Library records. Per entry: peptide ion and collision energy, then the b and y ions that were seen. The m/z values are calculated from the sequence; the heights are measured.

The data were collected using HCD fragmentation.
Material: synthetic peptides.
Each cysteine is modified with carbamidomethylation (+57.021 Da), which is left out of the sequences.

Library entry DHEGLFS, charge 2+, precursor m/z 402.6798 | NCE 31
106.050(60) [y1]
253.093(39) [b2]
253.118(13) [y2]
382.136(22) [b3]
439.157(67) [b4]
552.241(100) [b5]
699.310(19) [b6]

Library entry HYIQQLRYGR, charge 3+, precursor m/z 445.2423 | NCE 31
175.119(3) [y1]
232.140(2) [y2]
301.130(12) [b2]
395.204(6) [y3]
396.727(2) [y6++]
414.214(3) [b3]
460.757(9) [y7++]
517.299(58) [y8++]
542.272(2) [b4]
598.830(100) [y9++]

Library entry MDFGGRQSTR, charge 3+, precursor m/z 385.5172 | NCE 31
175.119(13) [y1]
247.075(7) [b2]
276.167(2) [y2]
352.694(3) [y6++]
363.199(5) [y3]
381.204(25) [y7++]
454.738(100) [y8++]
491.257(8) [y4]
512.252(69) [y9++]

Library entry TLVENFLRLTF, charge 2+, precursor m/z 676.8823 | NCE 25
166.086(37) [y1]
215.139(100) [b2]
267.134(26) [y2]
314.207(29) [b3]
380.218(4) [y3]
443.250(9) [b4]
487.277(37) [b8++]
536.319(26) [y4]
543.819(13) [b9++]
569.816(11) [y9++]
594.343(25) [b10++]
649.403(26) [y5]
796.472(20) [y6]
910.515(36) [y7]
973.547(29) [b8]
1039.557(69) [y8]
1086.631(22) [b9]
1138.625(61) [y9]
1187.678(8) [b10]

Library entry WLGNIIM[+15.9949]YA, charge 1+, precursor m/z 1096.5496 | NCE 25
253.118(3) [y2]
300.171(13) [b2]
400.154(43) [y3]
471.235(37) [b4]
513.238(35) [y4]
584.319(100) [b5]
626.322(10) [y5]
697.403(68) [b6]
740.365(8) [y6]
797.386(28) [y7]
844.439(42) [b7]
910.470(8) [y8]
1007.502(56) [b8]

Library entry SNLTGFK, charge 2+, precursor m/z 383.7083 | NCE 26
147.113(38) [y1]
202.082(100) [b2]
283.171(2) [y5++]
294.181(19) [y2]
315.166(7) [b3]
340.192(1) [y6++]
351.203(92) [y3]
416.214(2) [b4]
452.250(91) [y4]
473.235(2) [b5]
565.334(91) [y5]
679.377(16) [y6]

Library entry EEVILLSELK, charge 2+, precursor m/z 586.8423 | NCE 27
147.113(5) [y1]
259.092(35) [b2]
260.197(8) [y2]
358.161(20) [b3]
389.239(4) [y3]
408.265(5) [y7++]
457.800(2) [y8++]
471.245(6) [b4]
476.271(40) [y4]
584.329(3) [b5]
589.356(63) [y5]
702.440(100) [y6]
815.524(52) [y7]
914.592(30) [y8]

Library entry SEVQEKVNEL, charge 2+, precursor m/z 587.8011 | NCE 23
132.102(15) [y1]
217.082(100) [b2]
261.145(10) [y2]
316.150(38) [b3]
375.187(11) [y3]
430.230(7) [y7++]
444.209(12) [b4]
457.733(6) [b8++]
474.256(4) [y4]
479.764(57) [y8++]
522.254(49) [b9++]
544.285(2) [y9++]
573.251(15) [b5]
602.351(18) [y5]
701.346(5) [b6]
731.393(43) [y6]
800.415(23) [b7]
859.452(59) [y7]
914.458(23) [b8]
958.520(48) [y8]
1043.500(21) [b9]

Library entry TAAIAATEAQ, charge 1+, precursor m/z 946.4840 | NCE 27
147.076(16) [y1]
173.092(12) [b2]
218.114(45) [y2]
244.129(73) [b3]
347.156(11) [y3]
357.213(64) [b4]
428.250(100) [b5]
448.204(47) [y4]
499.287(91) [b6]
519.241(49) [y5]
590.278(46) [y6]
600.335(47) [b7]
703.362(12) [y7]
729.378(74) [b8]
774.399(8) [y8]
800.415(58) [b9]

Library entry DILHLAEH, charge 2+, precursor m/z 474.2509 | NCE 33
156.077(100) [y1]
229.118(43) [b2]
285.119(12) [y2]
303.653(73) [y5++]
342.202(3) [b3]
356.156(37) [y3]
360.195(55) [y6++]
416.737(7) [y7++]
469.241(44) [y4]
479.261(17) [b4]
592.345(8) [b5]
606.299(37) [y5]
663.382(7) [b6]
719.383(18) [y6]
792.425(6) [b7]